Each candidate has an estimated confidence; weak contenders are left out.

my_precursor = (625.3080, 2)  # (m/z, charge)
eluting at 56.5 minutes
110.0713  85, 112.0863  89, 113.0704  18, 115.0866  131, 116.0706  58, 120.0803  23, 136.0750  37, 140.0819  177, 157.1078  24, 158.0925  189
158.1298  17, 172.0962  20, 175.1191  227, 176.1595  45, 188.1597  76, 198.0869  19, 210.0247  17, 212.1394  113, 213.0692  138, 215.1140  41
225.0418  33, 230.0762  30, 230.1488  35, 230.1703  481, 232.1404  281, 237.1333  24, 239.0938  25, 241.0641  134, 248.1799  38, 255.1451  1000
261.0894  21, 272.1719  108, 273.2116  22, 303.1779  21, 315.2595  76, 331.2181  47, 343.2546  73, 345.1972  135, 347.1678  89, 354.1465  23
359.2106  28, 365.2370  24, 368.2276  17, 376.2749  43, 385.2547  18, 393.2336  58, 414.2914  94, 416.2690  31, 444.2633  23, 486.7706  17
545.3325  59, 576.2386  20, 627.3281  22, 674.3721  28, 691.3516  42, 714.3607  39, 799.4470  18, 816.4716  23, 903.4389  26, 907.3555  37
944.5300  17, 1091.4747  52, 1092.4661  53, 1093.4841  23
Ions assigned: 112.0863 immonium R-NH3, 157.1078 y1-H2O, 158.0925 y1-NH3, 175.1191 y1, 215.1140 y2-NH3, 230.1703 whole tag, 232.1404 y2, 315.2595 a1, 343.2546 b1, 347.1678 y3, 414.2914 b2, 545.3325 b3, 576.2386 y5, 674.3721 b4, 903.4389 b6, 907.3555 y8
Interpretation: (tmt)-IAMENDDGR
Confidence in the match: 99%
Monoisotopic mass: 1248.5971 Da; Explained intensity: 36%; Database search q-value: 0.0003; Source protein: Ataxin-2-like protein (ATXN2L, Q8WWM7); Location: 313-321; Protein's organism: Homo sapiens; Neutral mass: 1248.601 Da

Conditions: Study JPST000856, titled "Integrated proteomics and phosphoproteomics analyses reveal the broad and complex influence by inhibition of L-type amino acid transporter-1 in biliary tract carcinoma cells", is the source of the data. The sample was prepared from Homo sapiens. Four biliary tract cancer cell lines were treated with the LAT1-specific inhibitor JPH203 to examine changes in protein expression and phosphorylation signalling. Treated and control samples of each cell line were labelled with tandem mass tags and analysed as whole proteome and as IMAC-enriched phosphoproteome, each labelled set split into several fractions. Conditions of this sample: strain: KKU-100; material: biliary tract cancer cells; extract: whole proteome. The proteins had been digested by trypsin. Instrument | Q Exactive.